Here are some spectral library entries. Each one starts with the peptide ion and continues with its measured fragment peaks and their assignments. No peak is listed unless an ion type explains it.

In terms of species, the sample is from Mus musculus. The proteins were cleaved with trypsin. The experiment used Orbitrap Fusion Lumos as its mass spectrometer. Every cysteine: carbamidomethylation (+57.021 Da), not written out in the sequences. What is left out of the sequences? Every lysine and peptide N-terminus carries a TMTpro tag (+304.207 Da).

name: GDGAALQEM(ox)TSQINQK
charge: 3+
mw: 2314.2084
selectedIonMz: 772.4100
ms2:
- {mz: 216.097, intensity: 5.6, ion: "int(SQ)"}
- {mz: 242.149, intensity: 5.4, ion: "int(LQ)"}
- {mz: 258.108, intensity: 5.2, ion: "int(QE)"}
- {mz: 277.085, intensity: 5.0, ion: "int(EM(ox))"}
- {mz: 305.214, intensity: 23.2, ion: "cleaved tag"}
- {mz: 451.319, intensity: 60.3, ion: "y1"}
- {mz: 477.262, intensity: 12.5, ion: "b2"}
- {mz: 534.284, intensity: 8.5, ion: "b3"}
- {mz: 577.326, intensity: 8.9, ion: "a4"}
- {mz: 579.378, intensity: 12.6, ion: "y2"}
- {mz: 605.321, intensity: 39.7, ion: "b4"}
- {mz: 648.362, intensity: 7.2, ion: "a5"}
- {mz: 676.358, intensity: 100.0, ion: "b5"}
- {mz: 676.393, intensity: 5.7, ion: "y3-17"}
- {mz: 693.420, intensity: 30.3, ion: "y3"}
- {mz: 761.447, intensity: 7.6, ion: "a6"}
- {mz: 789.441, intensity: 53.1, ion: "b6"}
- {mz: 806.505, intensity: 12.5, ion: "y4"}
- {mz: 917.500, intensity: 23.5, ion: "b7"}
- {mz: 1046.541, intensity: 18.5, ion: "b8"}
ID confidence: near certain, 99%

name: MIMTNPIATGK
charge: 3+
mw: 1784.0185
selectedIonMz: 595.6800
ms2:
- {mz: 183.149, intensity: 32.6, ion: "int(PI-28)"}
- {mz: 211.144, intensity: 9.5, ion: "int(PI)"}
- {mz: 216.098, intensity: 7.1, ion: "int(TN)"}
- {mz: 282.181, intensity: 5.2, ion: "int(PIA)"}
- {mz: 305.214, intensity: 17.6, ion: "cleaved tag"}
- {mz: 408.260, intensity: 5.0, ion: "a1"}
- {mz: 436.255, intensity: 39.6, ion: "b1"}
- {mz: 451.320, intensity: 26.0, ion: "y1"}
- {mz: 508.341, intensity: 50.8, ion: "y2"}
- {mz: 521.345, intensity: 5.9, ion: "a2"}
- {mz: 549.339, intensity: 75.4, ion: "b2"}
- {mz: 609.389, intensity: 41.9, ion: "y3"}
- {mz: 662.415, intensity: 13.2, ion: "y4-18"}
- {mz: 680.379, intensity: 51.5, ion: "b3"}
- {mz: 680.426, intensity: 61.6, ion: "y4"}
- {mz: 763.416, intensity: 43.2, ion: "b4-18"}
- {mz: 781.426, intensity: 33.4, ion: "b4"}
- {mz: 793.509, intensity: 5.0, ion: "y5"}
- {mz: 867.474, intensity: 13.2, ion: "a5"}
- {mz: 877.456, intensity: 16.8, ion: "b5-18"}
- {mz: 895.468, intensity: 100.0, ion: "b5"}
- {mz: 992.522, intensity: 5.6, ion: "b6"}
ID confidence: near certain, 99%

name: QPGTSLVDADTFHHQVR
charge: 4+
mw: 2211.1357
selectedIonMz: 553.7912
ms2:
- {mz: 110.071, intensity: 28.9, ion: "H immonium"}
- {mz: 120.080, intensity: 7.6, ion: "F immonium"}
- {mz: 155.081, intensity: 7.8, ion: "int(PG)"}
- {mz: 159.076, intensity: 7.4, ion: "int(GT)"}
- {mz: 175.118, intensity: 19.7, ion: "y1"}
- {mz: 215.102, intensity: 6.6, ion: "int(VD)"}
- {mz: 305.214, intensity: 28.3, ion: "cleaved tag"}
- {mz: 402.245, intensity: 14.5, ion: "y3"}
- {mz: 405.277, intensity: 18.4, ion: "a1"}
- {mz: 433.272, intensity: 100.0, ion: "b1"}
- {mz: 539.304, intensity: 42.4, ion: "y4"}
- {mz: 587.346, intensity: 11.4, ion: "b3"}
- {mz: 676.362, intensity: 38.3, ion: "y5"}
- {mz: 823.431, intensity: 10.0, ion: "y6"}
- {mz: 924.477, intensity: 16.7, ion: "y7"}
- {mz: 1039.504, intensity: 11.2, ion: "y8"}
- {mz: 1110.539, intensity: 7.6, ion: "y9"}
ID confidence: near certain, 99%

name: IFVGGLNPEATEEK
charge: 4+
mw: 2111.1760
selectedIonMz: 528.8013
ms2:
- {mz: 120.080, intensity: 23.3, ion: "F immonium"}
- {mz: 199.107, intensity: 16.1, ion: "int(PE-28)"}
- {mz: 203.102, intensity: 5.1, ion: "int(TE-28)"}
- {mz: 212.103, intensity: 4.6, ion: "int(NP)"}
- {mz: 227.102, intensity: 28.5, ion: "int(PE)"}
- {mz: 228.134, intensity: 9.1, ion: "int(LN)"}
- {mz: 231.097, intensity: 4.7, ion: "int(TE)"}
- {mz: 298.139, intensity: 15.4, ion: "int(PEA)"}
- {mz: 305.214, intensity: 24.2, ion: "cleaved tag"}
- {mz: 341.146, intensity: 4.3, ion: "int(NPE)"}
- {mz: 390.303, intensity: 28.6, ion: "a1"}
- {mz: 418.298, intensity: 92.9, ion: "b1"}
- {mz: 451.319, intensity: 52.3, ion: "y1"}
- {mz: 537.371, intensity: 11.7, ion: "a2"}
- {mz: 562.351, intensity: 14.6, ion: "y2-18"}
- {mz: 565.366, intensity: 100.0, ion: "b2"}
- {mz: 580.362, intensity: 33.3, ion: "y2"}
- {mz: 636.439, intensity: 4.2, ion: "a3"}
- {mz: 664.434, intensity: 19.5, ion: "b3"}
- {mz: 691.393, intensity: 5.8, ion: "y3-18"}
- {mz: 709.404, intensity: 13.8, ion: "y3"}
- {mz: 721.456, intensity: 15.8, ion: "b4"}
- {mz: 778.477, intensity: 44.8, ion: "b5"}
- {mz: 810.451, intensity: 10.9, ion: "y4"}
- {mz: 863.477, intensity: 4.5, ion: "y5-18"}
- {mz: 863.565, intensity: 4.3, ion: "a6"}
- {mz: 881.488, intensity: 9.0, ion: "y5"}
- {mz: 891.560, intensity: 10.7, ion: "b6"}
- {mz: 1005.601, intensity: 13.7, ion: "b7"}
ID confidence: near certain, 99%

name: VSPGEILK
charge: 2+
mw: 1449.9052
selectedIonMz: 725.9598
ms2:
- {mz: 284.123, intensity: 19.9, ion: "int(PGE)"}
- {mz: 305.214, intensity: 97.6, ion: "cleaved tag"}
- {mz: 371.156, intensity: 11.2, ion: "int(SPGE)"}
- {mz: 376.287, intensity: 61.4, ion: "a1"}
- {mz: 404.282, intensity: 81.6, ion: "b1"}
- {mz: 451.319, intensity: 100.0, ion: "y1"}
- {mz: 491.314, intensity: 54.0, ion: "b2"}
- {mz: 564.403, intensity: 43.2, ion: "y2"}
- {mz: 677.487, intensity: 18.7, ion: "y3"}
- {mz: 774.431, intensity: 47.8, ion: "b5"}
- {mz: 887.514, intensity: 13.9, ion: "b6"}
- {mz: 1047.633, intensity: 35.4, ion: "y7"}
ID confidence: near certain, 99%